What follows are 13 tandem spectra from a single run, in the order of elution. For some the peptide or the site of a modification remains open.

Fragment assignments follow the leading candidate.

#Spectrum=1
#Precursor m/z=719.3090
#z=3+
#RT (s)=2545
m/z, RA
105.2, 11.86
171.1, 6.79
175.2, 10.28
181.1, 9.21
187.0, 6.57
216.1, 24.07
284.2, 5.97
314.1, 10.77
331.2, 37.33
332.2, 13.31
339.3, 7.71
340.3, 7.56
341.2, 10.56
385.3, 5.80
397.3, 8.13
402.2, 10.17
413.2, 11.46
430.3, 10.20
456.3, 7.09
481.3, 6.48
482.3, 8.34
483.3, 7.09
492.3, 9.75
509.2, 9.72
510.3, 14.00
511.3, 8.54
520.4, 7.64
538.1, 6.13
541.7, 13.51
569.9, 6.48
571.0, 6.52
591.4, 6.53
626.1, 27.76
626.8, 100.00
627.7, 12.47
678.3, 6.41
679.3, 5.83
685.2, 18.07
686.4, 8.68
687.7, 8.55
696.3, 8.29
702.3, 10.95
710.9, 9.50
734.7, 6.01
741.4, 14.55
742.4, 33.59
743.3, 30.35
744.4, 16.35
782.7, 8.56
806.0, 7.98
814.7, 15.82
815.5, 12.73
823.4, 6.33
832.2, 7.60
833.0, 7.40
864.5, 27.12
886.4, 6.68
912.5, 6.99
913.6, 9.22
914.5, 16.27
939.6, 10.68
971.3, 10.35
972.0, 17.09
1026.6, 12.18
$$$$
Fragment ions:
175.2: y1 +R
520.4: y4 +PM(ox)T
591.4: y5 +A
678.3: y6 +S
685.2: y12(2+)
814.7: y14(2+) +C(cam)V
913.6: y16(2+) +VV
971.3: y17(2+) +D
216.1: b2 +SQ
331.2: b3 +D
430.3: b4 +V
492.3: y9-18(2+)
314.1: b3-17
402.2: a4
626.8: b11-18(2+) or y11(2+)
Possible identities:
  SQDVVC(cam)VDDHN(deam)HASAPM(ox)TR (95%)

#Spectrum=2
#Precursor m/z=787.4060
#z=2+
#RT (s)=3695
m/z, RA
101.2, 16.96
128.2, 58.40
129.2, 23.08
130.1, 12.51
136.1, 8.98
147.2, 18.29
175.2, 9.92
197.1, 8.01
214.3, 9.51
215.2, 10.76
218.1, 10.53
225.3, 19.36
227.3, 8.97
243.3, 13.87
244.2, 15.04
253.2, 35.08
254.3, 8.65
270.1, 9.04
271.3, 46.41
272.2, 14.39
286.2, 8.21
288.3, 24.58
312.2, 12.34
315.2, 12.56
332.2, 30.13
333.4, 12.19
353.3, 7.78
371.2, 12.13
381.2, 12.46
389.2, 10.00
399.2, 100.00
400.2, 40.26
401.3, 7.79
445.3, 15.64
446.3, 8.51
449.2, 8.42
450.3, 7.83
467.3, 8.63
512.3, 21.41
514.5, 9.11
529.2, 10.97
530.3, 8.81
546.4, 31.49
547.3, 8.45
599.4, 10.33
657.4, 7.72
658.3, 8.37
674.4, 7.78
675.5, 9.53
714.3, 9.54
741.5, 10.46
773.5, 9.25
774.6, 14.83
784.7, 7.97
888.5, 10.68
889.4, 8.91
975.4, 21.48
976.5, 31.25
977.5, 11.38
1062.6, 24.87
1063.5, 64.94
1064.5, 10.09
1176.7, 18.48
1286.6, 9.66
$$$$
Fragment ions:
147.2: y1 +K
218.1: y2 +A
332.2: y3 +N
445.3: y4 +L
546.4: y5 +T
674.4: y6 +Q
773.5: y7 +V
888.5: y8 +D
975.4: y9 +S
1062.6: y10 +S
271.3: b2 +(ac)-ID
399.2: b3 +Q
512.3: b4 +L
599.4: b5 +S
315.2: y3-17
657.4: y6-17
253.2: b2-18
381.2: b3-18
128.2: a1
243.3: a2
371.2: a3
547.3: y5 M+1
Possible identities:
  (ac)-IDQLSSDVQTLNAK (85%)
  anything else (15%)

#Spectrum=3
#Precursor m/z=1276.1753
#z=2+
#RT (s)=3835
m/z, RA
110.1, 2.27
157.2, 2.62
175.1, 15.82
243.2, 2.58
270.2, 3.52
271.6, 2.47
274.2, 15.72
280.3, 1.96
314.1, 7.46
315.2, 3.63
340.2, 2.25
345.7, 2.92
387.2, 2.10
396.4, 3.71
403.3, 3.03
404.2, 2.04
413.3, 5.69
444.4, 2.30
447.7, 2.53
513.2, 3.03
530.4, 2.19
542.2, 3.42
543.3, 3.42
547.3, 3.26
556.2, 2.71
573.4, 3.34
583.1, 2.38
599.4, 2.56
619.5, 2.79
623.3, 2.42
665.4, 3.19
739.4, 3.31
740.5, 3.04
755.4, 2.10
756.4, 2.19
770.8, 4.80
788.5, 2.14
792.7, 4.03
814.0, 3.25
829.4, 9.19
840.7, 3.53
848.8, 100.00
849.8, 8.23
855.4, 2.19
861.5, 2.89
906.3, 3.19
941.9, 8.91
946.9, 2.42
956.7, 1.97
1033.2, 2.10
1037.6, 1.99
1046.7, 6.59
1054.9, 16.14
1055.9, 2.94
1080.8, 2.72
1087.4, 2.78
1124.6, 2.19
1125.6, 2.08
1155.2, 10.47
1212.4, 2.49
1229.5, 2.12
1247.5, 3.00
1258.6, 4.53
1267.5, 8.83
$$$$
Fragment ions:
175.1: y1 +R
274.2: y2 +V
403.3: y3 +E
619.5: y5 +SE
829.4: y7 +PL
665.4: y12(2+)
848.8: y15(2+) +LRP
941.9: y17(2+) +AD
1054.9: y19(2+) +PE
243.2: b2 +LE
314.1: b3 +A
855.4: b8
1124.6: b10 +LR
1267.5: parent-17(2+)
Possible identities:
  LEAEPEADLRPTLTGKPLSEEVR selected as M+1 (99%)

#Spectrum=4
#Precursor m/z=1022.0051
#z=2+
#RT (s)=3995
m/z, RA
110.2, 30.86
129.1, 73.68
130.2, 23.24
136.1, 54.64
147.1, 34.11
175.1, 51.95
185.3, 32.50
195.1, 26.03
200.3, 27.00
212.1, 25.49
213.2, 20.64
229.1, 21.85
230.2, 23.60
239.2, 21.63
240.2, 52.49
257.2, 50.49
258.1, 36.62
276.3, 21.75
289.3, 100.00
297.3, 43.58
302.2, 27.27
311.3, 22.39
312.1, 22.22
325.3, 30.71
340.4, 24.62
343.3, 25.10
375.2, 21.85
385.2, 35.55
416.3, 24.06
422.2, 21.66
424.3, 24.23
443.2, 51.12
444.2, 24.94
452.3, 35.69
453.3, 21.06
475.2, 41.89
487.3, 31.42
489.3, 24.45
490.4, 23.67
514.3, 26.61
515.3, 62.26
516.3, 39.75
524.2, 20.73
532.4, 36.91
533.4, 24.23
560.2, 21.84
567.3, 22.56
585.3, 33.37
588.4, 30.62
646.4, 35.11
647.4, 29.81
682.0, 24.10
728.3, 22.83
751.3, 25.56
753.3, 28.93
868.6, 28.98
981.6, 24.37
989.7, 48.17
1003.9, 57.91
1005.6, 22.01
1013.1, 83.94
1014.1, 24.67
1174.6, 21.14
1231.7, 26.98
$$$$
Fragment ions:
175.1: y1 +R
289.3: y2 +N
475.2: y4 +AD
588.4: y5 +I
751.3: y6 +Y
514.3: y8(2+) +M(ox)E
257.2: b2 +KQ
385.2: b3 +Q
585.3: b5 +TV
646.4: b11(2+)
239.2: b2-18
240.2: b2-17
567.3: b5-18
229.1: a2
136.1: Y immonium
Possible identities:
  KQQTVYGPLM(ox)EYIADNR selected as M+1 (99%)

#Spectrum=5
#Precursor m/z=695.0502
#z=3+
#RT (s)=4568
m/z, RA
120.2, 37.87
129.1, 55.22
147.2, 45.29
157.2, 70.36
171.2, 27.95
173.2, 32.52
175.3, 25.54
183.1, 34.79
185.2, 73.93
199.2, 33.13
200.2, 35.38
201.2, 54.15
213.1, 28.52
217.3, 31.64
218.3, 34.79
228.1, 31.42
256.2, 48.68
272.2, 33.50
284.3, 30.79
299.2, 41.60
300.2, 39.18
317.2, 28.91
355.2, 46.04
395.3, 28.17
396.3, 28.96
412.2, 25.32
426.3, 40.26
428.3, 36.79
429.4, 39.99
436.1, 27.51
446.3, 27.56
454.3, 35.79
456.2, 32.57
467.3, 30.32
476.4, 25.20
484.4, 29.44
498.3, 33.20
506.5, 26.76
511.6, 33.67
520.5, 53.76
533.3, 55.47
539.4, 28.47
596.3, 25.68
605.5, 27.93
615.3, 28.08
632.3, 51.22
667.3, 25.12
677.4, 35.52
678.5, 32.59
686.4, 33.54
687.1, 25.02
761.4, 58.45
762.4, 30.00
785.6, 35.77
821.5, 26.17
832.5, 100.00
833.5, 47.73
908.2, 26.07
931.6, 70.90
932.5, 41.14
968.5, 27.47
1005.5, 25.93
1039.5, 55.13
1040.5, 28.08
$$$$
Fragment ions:
147.2: y1 +K
218.3: y2 +A
317.2: y3 +V
446.3: y4 +E
533.3: y5 +S
632.3: y6 +V
761.4: y7 +E
832.5: y8 +A
931.6: y9 +V
185.2: b2 +AL
299.2: b3 +N
412.2: b4 +L
968.5: b8
1039.5: b9 +A
520.5: b9(2+)
129.1: y1-18
200.2: y2-18
615.3: y6-17
395.3: b4-17
157.2: a2
762.4: y7 M+1
833.5: y8 M+1
932.5: y9 M+1
1040.5: b9 M+1
Possible identities:
  ALNLQDK(cam)QAIVAEVSEVAK (60%)
  ALNLQD(cam)KQAIVAEVSEVAK (10%)
  anything else (30%)
The fragments leave the site open.

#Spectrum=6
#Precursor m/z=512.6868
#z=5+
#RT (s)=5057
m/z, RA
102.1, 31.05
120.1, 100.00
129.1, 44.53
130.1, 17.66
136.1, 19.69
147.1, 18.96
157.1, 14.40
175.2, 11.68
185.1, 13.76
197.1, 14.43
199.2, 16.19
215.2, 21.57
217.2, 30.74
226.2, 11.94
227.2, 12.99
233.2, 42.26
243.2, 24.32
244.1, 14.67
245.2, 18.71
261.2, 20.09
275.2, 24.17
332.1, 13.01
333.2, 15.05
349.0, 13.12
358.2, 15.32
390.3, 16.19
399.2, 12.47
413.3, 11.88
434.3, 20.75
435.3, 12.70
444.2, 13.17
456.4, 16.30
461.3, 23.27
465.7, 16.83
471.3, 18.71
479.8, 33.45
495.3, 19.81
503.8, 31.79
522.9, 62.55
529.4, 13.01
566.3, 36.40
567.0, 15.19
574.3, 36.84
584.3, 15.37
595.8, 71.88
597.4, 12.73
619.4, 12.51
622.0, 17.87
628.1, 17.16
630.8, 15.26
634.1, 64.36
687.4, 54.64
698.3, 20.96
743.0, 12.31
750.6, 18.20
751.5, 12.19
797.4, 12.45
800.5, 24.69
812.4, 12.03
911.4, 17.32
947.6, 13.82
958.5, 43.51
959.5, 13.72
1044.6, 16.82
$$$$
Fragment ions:
147.1: y1 +K
275.2: y2 +K
390.3: y3 +D
461.3: y4 +A
574.3: y5 +L
687.4: y6 +L
800.5: y7 +I
947.6: y8 +F
1044.6: y9 +P
522.9: y9(2+)
566.3: y10(2+) +S
630.8: y11(2+) +E
261.2: b2 +FI
958.5: b9
479.8: b9(2+)
529.4: b10(2+) +V
129.1: y1-18
622.0: y11-18(2+)
743.0: y13-18(2+)
243.2: b2-18
812.4: b7-18
233.2: a2
444.2: y4-17 or b8(2+)
120.1: F immonium
959.5: b9 M+1
Possible identities:
  FINKPETGAVELESPFILLADKK (99%)

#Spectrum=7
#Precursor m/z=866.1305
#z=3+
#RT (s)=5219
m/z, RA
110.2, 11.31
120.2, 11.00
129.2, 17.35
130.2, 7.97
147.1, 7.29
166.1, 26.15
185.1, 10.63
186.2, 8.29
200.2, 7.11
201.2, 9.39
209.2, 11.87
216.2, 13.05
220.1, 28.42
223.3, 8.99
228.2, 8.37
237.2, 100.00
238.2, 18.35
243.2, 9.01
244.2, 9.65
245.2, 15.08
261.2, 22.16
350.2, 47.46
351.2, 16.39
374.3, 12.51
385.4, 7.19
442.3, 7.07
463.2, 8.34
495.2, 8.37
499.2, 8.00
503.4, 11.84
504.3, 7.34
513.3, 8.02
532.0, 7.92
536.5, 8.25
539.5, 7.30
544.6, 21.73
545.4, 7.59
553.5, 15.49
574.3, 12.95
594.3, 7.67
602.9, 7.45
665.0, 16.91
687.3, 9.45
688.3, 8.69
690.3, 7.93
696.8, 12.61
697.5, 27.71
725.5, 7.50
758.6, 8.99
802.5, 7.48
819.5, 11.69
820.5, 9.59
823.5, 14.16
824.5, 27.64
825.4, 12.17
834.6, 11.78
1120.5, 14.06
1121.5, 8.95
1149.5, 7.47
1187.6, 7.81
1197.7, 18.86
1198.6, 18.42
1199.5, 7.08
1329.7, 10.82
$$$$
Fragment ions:
147.1: y1 +K
261.2: y2 +N
374.3: y3 +L
574.3: y5 +AE
687.3: y6 +L
758.6: y7 +A
696.8: y12(2+)
237.2: b2 +VH
350.2: b3 +I
463.2: b4 +I
690.3: b6 +NL
819.5: b7 +E
553.5: b9(2+) +K(cam)T
602.9: b10(2+) +V
129.2: y1-18
243.2: y2-18
244.2: y2-17
802.5: b7-17
1187.6: b10-17
209.2: a2
110.2: H immonium
120.2: F immonium
351.2: b3 M+1
Possible identities:
  VHIINLEK(cam)TVPM(ox)FNEALAELNK (70%)
  anything else (30%)

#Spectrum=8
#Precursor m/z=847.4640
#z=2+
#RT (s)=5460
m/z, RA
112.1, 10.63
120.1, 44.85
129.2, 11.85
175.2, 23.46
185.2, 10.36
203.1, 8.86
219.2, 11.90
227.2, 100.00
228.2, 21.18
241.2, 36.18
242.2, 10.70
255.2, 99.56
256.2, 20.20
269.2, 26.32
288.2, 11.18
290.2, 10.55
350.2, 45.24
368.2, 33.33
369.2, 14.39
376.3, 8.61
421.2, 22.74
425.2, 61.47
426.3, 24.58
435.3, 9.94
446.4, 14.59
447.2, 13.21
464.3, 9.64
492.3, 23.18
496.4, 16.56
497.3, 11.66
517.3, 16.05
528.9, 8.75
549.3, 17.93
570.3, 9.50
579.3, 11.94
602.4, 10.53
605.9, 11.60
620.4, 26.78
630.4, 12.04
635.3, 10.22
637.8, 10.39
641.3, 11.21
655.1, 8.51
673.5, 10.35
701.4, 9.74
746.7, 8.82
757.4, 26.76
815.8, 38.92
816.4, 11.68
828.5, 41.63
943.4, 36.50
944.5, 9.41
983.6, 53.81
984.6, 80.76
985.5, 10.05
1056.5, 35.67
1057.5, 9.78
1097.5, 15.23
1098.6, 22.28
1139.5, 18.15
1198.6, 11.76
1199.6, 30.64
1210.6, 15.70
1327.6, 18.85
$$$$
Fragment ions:
175.2: y1 +R
288.2: y2 +L
446.4: y4 +GT
517.3: y5 +A
630.4: y6 +L
701.4: y7 +A
983.6: y10 +PAN
492.3: y10(2+)
1097.5: y11 +N
549.3: y11(2+)
1198.6: y12 +T
635.3: y13(2+) +A
255.2: b2 +(+26)-DL
368.2: b3 +L
425.2: b4 +G
496.4: b5 +A
350.2: b3-18
579.3: b6-18
227.2: a2
426.3: b4 M+1
Possible identities:
  (+26)-DLLGATNPANALAGTLR (80%)
  anything else (20%)

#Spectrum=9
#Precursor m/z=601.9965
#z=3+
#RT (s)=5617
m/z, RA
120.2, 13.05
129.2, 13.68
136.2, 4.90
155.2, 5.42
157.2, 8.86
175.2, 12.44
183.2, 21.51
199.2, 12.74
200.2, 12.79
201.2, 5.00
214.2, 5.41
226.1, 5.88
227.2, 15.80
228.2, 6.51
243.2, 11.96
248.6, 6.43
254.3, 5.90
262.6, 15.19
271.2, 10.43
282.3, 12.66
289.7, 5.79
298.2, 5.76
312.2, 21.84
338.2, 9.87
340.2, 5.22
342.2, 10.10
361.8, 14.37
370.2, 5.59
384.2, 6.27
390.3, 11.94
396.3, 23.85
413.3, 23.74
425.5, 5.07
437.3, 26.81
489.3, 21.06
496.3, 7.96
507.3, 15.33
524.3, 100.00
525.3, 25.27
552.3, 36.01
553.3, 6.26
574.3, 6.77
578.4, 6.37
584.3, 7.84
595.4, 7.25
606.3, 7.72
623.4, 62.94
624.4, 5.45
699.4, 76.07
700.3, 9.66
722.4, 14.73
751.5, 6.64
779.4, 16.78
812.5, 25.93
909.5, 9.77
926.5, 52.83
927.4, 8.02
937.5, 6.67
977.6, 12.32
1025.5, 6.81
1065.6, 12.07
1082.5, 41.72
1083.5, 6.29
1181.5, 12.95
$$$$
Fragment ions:
175.2: y1 +R
338.2: y2 +Y
437.3: y3 +V
552.3: y4 +D
699.4: y5 +F
812.5: y6 +L
926.5: y7 +N
1025.5: y8 +V
1082.5: y9 +G
1181.5: y10 +V
183.2: b2 +(+26)-VG
282.3: b3 +V
396.3: b4 +N
524.3: b5 +Q
623.4: b6 +V
312.2: b6(2+)
722.4: b7 +V
361.8: b7(2+)
779.4: b8 +G
390.3: b8(2+)
157.2: y1-18
909.5: y7-17
1065.6: y9-17
507.3: b5-17
606.3: b6-17
155.2: a2
254.3: a3
496.3: a5
595.4: a6
120.2: F immonium
136.2: Y immonium
525.3: b5 M+1
624.4: b6 M+1
700.3: y5 M+1
927.4: y7 M+1
1083.5: y9 M+1
Possible identities:
  (+26)-VGVNQVVGVNLFDVYR (70%)
  anything else (30%)

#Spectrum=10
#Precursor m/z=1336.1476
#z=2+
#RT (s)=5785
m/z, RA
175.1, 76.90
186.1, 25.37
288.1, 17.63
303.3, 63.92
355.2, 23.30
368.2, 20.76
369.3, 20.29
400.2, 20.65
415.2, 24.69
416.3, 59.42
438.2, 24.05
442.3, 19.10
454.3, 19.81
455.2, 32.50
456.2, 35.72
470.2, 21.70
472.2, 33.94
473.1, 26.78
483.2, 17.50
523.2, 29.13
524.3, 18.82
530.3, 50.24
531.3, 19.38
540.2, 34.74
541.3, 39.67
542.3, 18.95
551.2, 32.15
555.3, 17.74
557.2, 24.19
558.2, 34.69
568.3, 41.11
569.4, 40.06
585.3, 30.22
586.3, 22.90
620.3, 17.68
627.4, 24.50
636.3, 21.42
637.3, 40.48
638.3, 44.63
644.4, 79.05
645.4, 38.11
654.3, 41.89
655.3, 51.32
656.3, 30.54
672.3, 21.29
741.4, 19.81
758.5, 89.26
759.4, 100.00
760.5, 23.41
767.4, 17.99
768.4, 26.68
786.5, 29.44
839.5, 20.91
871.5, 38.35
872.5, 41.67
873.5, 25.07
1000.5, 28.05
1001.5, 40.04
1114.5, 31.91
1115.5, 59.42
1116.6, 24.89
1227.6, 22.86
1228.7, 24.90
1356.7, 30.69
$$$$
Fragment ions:
175.1: y1 +R
303.3: y2 +Q
416.3: y3 +L
530.3: y4 +N
644.4: y5 +N
758.5: y6 +N
871.5: y7 +I
1000.5: y8 +E
1115.5: y9 +S(fo)
1228.7: y10 +L
1356.7: y12 +GA
186.1: b2 +NA
415.2: b4 +ND
472.2: b5 +G
585.3: b6 +I
672.3: b7 +S
627.4: y5-17
741.4: y6-17
454.3: b5-18
455.2: b5-17
568.3: b6-17
654.3: b7-18
655.3: b7-17
767.4: b8-18
768.4: b8-17
839.5: b9-17
557.2: a6
531.3: y4 M+1
645.4: y5 M+1
1116.6: y9 M+1
Possible identities:
  NANDGISIAQTTEGALS(fo)EINNNLQR (90%)

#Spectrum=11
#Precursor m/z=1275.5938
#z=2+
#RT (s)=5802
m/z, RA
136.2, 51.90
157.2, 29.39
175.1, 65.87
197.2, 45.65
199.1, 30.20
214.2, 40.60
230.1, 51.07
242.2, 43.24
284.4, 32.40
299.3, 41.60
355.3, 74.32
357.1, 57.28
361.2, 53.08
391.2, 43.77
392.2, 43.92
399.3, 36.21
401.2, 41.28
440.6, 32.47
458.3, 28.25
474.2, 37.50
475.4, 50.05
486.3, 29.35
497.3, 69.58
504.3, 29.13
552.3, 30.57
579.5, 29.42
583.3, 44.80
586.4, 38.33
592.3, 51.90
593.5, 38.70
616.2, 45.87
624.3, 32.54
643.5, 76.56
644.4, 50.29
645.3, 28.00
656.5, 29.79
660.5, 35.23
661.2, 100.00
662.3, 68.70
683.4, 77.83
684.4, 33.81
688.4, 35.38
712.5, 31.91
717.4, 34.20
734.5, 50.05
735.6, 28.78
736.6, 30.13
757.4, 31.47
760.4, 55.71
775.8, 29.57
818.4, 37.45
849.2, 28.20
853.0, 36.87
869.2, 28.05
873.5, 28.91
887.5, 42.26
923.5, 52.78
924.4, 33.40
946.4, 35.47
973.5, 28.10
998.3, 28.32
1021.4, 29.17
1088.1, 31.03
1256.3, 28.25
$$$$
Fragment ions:
175.1: y1 +R
361.2: y3 +GE
475.4: y4 +N
661.2: y6 +GE
760.4: y7 +V
923.5: y8 +Y
242.2: b2 +QL
355.3: b3 +L
946.4: b8
157.2: y1-18
458.3: y4-17
497.3: b4-18
683.4: b6-17
214.2: a2
136.2: Y immonium
684.4: b6-17 M+1
924.4: y8 M+1
Possible identities:
  QLLC(cam)QGM(ox)VLADAFYYVGENGER selected as M+1 (90%)

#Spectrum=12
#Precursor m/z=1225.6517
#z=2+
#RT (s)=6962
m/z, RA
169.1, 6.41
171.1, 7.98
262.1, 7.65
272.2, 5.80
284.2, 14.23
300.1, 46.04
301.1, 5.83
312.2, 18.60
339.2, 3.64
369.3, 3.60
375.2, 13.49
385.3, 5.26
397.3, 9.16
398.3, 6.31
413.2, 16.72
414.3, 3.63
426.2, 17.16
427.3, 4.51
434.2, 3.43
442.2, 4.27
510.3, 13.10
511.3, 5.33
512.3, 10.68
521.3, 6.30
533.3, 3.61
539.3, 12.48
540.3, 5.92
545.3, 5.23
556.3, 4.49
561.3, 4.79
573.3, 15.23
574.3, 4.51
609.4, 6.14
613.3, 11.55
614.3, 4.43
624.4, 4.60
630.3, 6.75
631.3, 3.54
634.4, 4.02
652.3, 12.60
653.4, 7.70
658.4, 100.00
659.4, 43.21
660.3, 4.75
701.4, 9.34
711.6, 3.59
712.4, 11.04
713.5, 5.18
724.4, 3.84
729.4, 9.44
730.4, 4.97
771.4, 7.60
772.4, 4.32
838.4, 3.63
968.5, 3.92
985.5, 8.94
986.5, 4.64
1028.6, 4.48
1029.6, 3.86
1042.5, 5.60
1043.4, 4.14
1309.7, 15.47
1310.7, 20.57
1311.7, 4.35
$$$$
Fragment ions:
262.1: y2 +DK
375.2: y3 +I
561.3: y4 +W
658.4: y5 +P
771.4: y6 +I
1028.6: y9 +GSL
1309.7: y12 +PLA
171.1: b2 +(+26)-SG
300.1: b3 +E
413.2: b4 +L
510.3: b5 +P
609.4: b6 +V
724.4: b7 +D
838.4: b8 +N
985.5: b9 +F
1042.5: b10 +G
968.5: b9-17
272.2: a3
385.3: a4
414.3: b4 M+1
511.3: b5 M+1
659.4: y5 M+1
772.4: y6 M+1
986.5: b9 M+1
1043.4: b10 M+1
Possible identities:
  (+26)-SGELPVDNFGVPLAGSLIPWIDK (90%)

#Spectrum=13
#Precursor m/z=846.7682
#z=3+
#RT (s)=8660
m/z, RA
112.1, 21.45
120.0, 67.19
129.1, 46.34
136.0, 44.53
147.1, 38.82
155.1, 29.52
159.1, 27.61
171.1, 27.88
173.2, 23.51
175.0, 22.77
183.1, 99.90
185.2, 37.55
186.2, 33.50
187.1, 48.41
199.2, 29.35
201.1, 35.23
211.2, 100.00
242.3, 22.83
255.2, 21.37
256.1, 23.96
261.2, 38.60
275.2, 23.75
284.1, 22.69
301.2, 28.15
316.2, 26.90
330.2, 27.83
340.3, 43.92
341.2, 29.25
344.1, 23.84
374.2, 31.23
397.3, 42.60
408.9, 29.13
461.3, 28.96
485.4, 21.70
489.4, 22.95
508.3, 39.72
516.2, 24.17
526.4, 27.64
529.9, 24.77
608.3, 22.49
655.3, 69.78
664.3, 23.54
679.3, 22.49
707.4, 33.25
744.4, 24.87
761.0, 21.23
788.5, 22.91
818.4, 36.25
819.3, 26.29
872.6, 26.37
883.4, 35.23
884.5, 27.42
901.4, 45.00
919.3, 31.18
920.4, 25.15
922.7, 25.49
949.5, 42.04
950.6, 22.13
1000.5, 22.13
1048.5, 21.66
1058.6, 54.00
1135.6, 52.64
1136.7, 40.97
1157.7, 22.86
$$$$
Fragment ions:
147.1: y1 +K
275.2: y2 +K
374.2: y3 +V
489.4: y4 +D
707.4: y6 +FA
949.5: y8 +EL
1048.5: y9 +V
1135.6: y10 +S
761.0: y14(2+)
211.2: b2 +(+26)-LA
340.3: b3 +E
397.3: b4 +G
526.4: b5 +E
655.3: b6 +E
818.4: b7 +Y
919.3: b8 +T
129.1: y1-18
901.4: b8-18
1000.5: b9-18
112.1: a1
183.1: a2
120.0: F immonium
136.0: Y immonium
950.6: y8 M+1
1136.7: y10 M+1
Possible identities:
  (+26)-LAEGEEYTVGQSISVELFADVKK (90%)

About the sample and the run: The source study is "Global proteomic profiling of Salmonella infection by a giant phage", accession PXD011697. The sample: organism: Salmonella enterica serovar Typhimurium; material: cells; medium: M9CA medium with glucose. Peptides were produced with trypsin as the protease. Measurements were performed with Orbitrap Fusion Lumos as the instrument. Low-resolution MS/MS; allow 0.5 m/z on fragment masses.